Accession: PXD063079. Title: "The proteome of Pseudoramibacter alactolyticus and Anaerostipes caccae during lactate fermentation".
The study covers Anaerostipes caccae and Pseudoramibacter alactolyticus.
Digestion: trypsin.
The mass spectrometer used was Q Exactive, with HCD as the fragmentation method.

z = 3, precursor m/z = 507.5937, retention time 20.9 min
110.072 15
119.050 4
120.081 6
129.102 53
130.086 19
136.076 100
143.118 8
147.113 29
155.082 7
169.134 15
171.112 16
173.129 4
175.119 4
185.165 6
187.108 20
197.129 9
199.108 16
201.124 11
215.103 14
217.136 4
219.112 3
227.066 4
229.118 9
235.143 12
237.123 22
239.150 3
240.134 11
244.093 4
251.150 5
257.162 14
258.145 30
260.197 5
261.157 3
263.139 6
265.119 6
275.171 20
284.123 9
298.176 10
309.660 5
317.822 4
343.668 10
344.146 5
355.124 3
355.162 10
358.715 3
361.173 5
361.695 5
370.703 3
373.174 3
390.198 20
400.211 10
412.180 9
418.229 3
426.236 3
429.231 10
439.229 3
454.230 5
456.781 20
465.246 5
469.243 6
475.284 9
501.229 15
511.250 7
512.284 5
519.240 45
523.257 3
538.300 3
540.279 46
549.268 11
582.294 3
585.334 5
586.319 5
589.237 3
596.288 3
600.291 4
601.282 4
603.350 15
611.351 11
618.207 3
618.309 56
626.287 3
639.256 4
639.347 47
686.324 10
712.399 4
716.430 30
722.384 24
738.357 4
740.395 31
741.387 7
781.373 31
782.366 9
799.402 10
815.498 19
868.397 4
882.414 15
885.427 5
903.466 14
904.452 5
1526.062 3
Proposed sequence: KGPEGAVTYVEDQK
Certainty: very high
Mods: none; Elemental formula: C66H105N17O24; Theoretical neutral mass: 1519.7518 Da; Error: +4.9 ppm; Intensity explained: 65%; Source protein: Electron transfer flavoprotein FAD-binding domain protein (etfA, B0MCR0); Species: Anaerostipes caccae; Observed mass: 1519.759 Da
Explained peaks: 136.076 -> immonium Y | 618.309 -> y5 | 129.102 -> y1-18 | 639.347 -> b7 | 540.279 -> b6 | 519.240 -> y4 | 781.373 -> y6 | 740.395 -> b8 | 258.145 -> y2-17 | 147.113 -> y1 | 722.384 -> b8-18 | 237.123 -> int TY-28 | 390.198 -> y3 | 275.171 -> y2 | 130.086 -> y1-17 | 171.112 -> int AV | 501.229 -> y4-18 | 882.414 -> y7 | 257.162 -> y2-18 | 903.466 -> b9 | 235.143 -> int YV-28 | 611.351 -> a7 | 201.124 -> int VT | 355.162 -> int PEGA | 284.123 -> int GPE | 229.118 -> int VE | 143.118 -> int AV-28 | 155.082 -> int GP | 263.139 -> int YV | 265.119 -> int TY | 469.243 -> b5 | 454.230 -> int PEGAV | 512.284 -> a6 | 361.695 -> b8-18^2+ | 309.660 -> y5^2+ | 344.146 -> int VED | 244.093 -> int DQ | 173.129 -> int VT-28 | 712.399 -> a8 | 601.282 -> y5-17 | 370.703 -> b8^2+ | 373.174 -> y3-17 | 523.257 -> b6-17
Probably mixed in: DVLHMAAEK (2+), giving 215.103 -> b2 | 418.229 -> y4 | 465.246 -> b4 | 549.268 -> y5 | 596.288 -> b5 | 738.357 -> b7